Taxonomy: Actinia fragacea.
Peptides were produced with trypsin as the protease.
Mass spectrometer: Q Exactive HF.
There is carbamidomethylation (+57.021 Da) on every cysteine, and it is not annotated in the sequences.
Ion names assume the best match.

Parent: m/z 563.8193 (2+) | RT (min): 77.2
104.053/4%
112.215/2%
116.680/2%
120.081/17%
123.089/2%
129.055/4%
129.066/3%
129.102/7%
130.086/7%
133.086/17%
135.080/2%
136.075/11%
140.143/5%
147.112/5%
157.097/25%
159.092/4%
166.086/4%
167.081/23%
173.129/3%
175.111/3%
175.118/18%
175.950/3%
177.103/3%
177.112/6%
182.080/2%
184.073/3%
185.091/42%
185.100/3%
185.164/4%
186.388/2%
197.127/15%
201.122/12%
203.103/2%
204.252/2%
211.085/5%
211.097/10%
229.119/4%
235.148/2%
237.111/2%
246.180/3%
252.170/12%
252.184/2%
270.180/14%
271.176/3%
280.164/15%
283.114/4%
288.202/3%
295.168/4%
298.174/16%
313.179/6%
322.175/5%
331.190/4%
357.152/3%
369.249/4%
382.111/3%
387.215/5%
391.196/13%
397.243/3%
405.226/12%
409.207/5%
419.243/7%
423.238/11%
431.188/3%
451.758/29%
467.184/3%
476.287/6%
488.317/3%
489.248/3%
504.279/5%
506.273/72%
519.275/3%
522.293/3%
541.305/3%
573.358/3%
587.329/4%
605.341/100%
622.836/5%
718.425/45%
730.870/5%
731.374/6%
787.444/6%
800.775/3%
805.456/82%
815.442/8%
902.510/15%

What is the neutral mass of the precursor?
Take the m/z, subtract 1.00728, multiply what remains by 2, and you get 1125.624 Da.

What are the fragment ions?
175.118,y1 +R
288.202,y2 +L
419.243,y3 +M
506.273,y4 +S
605.341,y5 +V
718.425,y6 +I
805.456,y7 +S
902.510,y8 +P
451.758,y8^2
322.175,b3 +[Gln->pyro-Glu]-QIP
409.207,b4 +S
522.293,b5 +I
271.176,y2-NH3
489.248,y4-NH3
587.329,y5-H2O
787.444,y7-H2O
391.196,b4-H2O
504.279,b5-H2O
197.127,a2
157.097,internal PS-CO
167.081,internal PS-H2O
173.129,internal SI-CO
185.091,internal PS
201.122,internal SI
280.164,internal IPS-H2O
298.174,internal IPS
397.243,internal PSIV
104.053,immonium M

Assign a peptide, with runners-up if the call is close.
1) [Gln->pyro-Glu]-QIPSIVSMLR	99%